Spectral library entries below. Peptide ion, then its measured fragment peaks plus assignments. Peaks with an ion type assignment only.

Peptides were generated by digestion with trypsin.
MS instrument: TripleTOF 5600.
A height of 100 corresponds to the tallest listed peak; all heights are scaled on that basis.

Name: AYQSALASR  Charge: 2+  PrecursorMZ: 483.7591
[
84.043; 8 (immonium Q-NH3),
86.096; 9 (immonium L/I),
101.070; 26 (immonium Q),
136.078; 14 (immonium Y),
207.108; 64 (a2),
235.108; 23 (b2),
262.159; 8 (y2),
333.186; 25 (y3),
358.197; 6 (y7-NH3++),
363.169; 6 (b3),
446.272; 26 (y4),
517.301; 14 (y5),
604.338; 100 (y6),
714.399; 26 (y7-H2O),
715.362; 8 (y7-NH3),
732.404; 7 (y7),
878.429; 4 (y8-NH3)
]
Conf.: 99%

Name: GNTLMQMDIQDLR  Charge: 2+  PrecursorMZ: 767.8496
[
74.061; 4 (immonium T),
86.097; 8 (immonium L/I),
104.052; 8 (immonium M),
172.068; 13 (b2),
175.118; 6 (y1),
187.140; 5 (TL-CO internal),
215.135; 7 (TL internal),
245.127; 8 (a3),
255.109; 53 (b3-H2O),
256.094; 4 (b3-NH3),
260.107; 8 (MQ internal),
271.176; 3 (y2-NH3),
273.116; 64 (b3),
288.205; 65 (y2),
358.213; 5 (a4),
368.194; 21 (b4-H2O),
386.203; 15 (b4),
403.233; 10 (y3),
499.232; 8 (b5-H2O),
500.205; 4 (b5-NH3),
517.248; 3 (b5),
531.291; 14 (y4),
644.373; 35 (y5),
759.375; 5 (prec-NH3++),
759.400; 35 (y6),
890.434; 62 (y7),
1001.473; 20 (y8-NH3),
1018.492; 79 (y8),
1114.479; 5 (b10-H2O),
1149.536; 100 (y9),
1262.607; 16 (y10)
]
Conf.: 99%

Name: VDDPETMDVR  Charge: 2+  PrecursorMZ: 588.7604
[
70.066; 22 (immonium P),
72.082; 73 (immonium V),
175.117; 10 (y1),
187.107; 8 (a2),
213.089; 7 (DP internal),
215.102; 40 (b2),
231.062; 4 (DD internal),
274.190; 100 (y2),
330.131; 35 (b3),
342.135; 6 (DPE internal),
389.216; 14 (y3),
415.196; 6 (y7-H2O++),
520.253; 11 (y4),
574.221; 10 (PETMD internal),
621.298; 36 (y5),
732.334; 8 (y6-H2O),
750.358; 23 (y6),
829.410; 5 (y7-H2O),
847.402; 41 (y7),
962.427; 11 (y8),
1077.458; 18 (y9)
]
Conf.: 99%

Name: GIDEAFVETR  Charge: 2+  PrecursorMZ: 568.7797
[
86.097; 24 (immonium L/I),
120.080; 4 (immonium F),
143.115; 100 (a2),
171.111; 39 (b2),
175.116; 5 (y1),
217.084; 12 (DE-CO internal),
229.116; 6 (ID internal),
245.072; 35 (DE internal),
276.168; 36 (y2),
286.139; 19 (b3),
316.113; 22 (DEA internal),
387.182; 6 (a4),
387.204; 4 (y3-H2O),
388.192; 4 (y3-NH3),
405.206; 35 (y3),
415.180; 5 (b4),
458.220; 7 (a5),
468.204; 5 (b5-H2O),
486.211; 5 (b5),
504.280; 47 (y4),
651.344; 88 (y5),
722.381; 65 (y6),
851.433; 22 (y7),
948.426; 5 (y8-H2O),
966.466; 61 (y8)
]
Conf.: 99%

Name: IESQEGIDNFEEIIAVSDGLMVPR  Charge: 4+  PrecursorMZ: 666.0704
[
70.066; 10 (immonium P),
72.082; 33 (immonium V),
86.097; 100 (immonium L/I),
102.056; 8 (immonium E),
120.078; 31 (immonium F),
216.098; 6 (SQ internal),
243.136; 10 (b2),
255.150; 9 (y2-NH3),
258.142; 6 (AVS internal),
260.088; 5 (SDG internal),
272.171; 31 (y2),
371.240; 25 (y3),
372.175; 7 (EEI internal),
502.282; 46 (y4),
615.384; 6 (y5),
626.292; 8 (b6-H2O),
672.394; 29 (y6),
739.357; 9 (b7-H2O),
757.361; 6 (b7),
787.420; 10 (y7),
855.388; 6 (b8-NH3),
856.468; 7 (y8-H2O),
874.461; 24 (y8),
973.482; 10 (y9),
986.463; 6 (b9),
1044.529; 6 (y10),
1157.596; 6 (y11),
1374.557; 6 (b12-NH3),
1391.637; 9 (b12)
]
Conf.: 99%

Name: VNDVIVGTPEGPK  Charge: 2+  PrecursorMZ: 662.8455
[
70.066; 4 (immonium P),
72.082; 22 (immonium V),
86.096; 6 (immonium L/I),
214.115; 15 (b2),
244.170; 4 (y2),
301.189; 19 (y3),
311.138; 3 (b3-H2O),
312.124; 3 (b3-NH3),
328.184; 3 (DVI internal),
329.143; 100 (b3),
400.218; 12 (a4),
411.185; 4 (b4-NH3),
428.220; 17 (b4),
527.281; 20 (y5),
541.295; 6 (b5),
628.342; 6 (y6),
667.333; 7 (y7-H2O),
685.364; 33 (y7),
766.410; 4 (y8-H2O),
784.411; 43 (y8),
785.401; 7 (y8 isotope),
879.501; 4 (y9-H2O),
897.501; 53 (y9),
996.587; 4 (y10),
1081.554; 4 (b11),
1111.604; 11 (y11)
]
Conf.: 99%